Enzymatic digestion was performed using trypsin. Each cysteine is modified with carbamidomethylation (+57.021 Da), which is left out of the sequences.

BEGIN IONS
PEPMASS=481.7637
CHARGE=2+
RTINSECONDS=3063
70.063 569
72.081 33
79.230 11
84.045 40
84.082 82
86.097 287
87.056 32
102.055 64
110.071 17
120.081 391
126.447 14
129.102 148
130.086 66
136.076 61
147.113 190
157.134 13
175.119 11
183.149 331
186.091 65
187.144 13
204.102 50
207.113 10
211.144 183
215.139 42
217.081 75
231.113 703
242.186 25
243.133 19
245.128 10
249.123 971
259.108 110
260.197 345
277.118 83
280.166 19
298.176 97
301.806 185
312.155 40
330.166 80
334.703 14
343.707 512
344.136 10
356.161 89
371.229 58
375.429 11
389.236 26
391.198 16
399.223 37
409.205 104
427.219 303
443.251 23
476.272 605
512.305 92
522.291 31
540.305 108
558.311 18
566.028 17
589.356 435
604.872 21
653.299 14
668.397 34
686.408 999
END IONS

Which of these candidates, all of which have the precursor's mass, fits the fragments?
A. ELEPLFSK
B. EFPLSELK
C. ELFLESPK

Best fit: B
b and y ions matched to peaks: 2 for A, 8 for B and 2 for C.

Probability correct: 99%
Peak identities:
mz,ion
147.113,y1+
260.197,y2+
389.236,y3+
476.272,y4+
589.356,y5+
686.408,y6+
343.707,y6++
277.118,b2+
129.102,y1-H2O+
130.086,y1-NH3+
242.186,y2-H2O+
371.229,y3-H2O+
668.397,y6-H2O+
334.703,y6-H2O++
259.108,b2-H2O+
356.161,b3-H2O+
102.055,a1+
249.123,a2+
183.149,internal PL-CO
211.144,internal PL
215.139,internal EL-CO
217.081,internal SE
243.133,internal EL
245.128,internal FP
280.166,internal PLS-H2O
298.176,internal PLS
312.155,internal LSE-H2O
330.166,internal LSE
427.219,internal PLSE
443.251,internal LSEL
540.305,internal PLSEL
70.063,imm(P)
84.045,imm(E-H2O)
84.082,imm(K-NH3)
86.097,imm(L/I)
120.081,imm(F)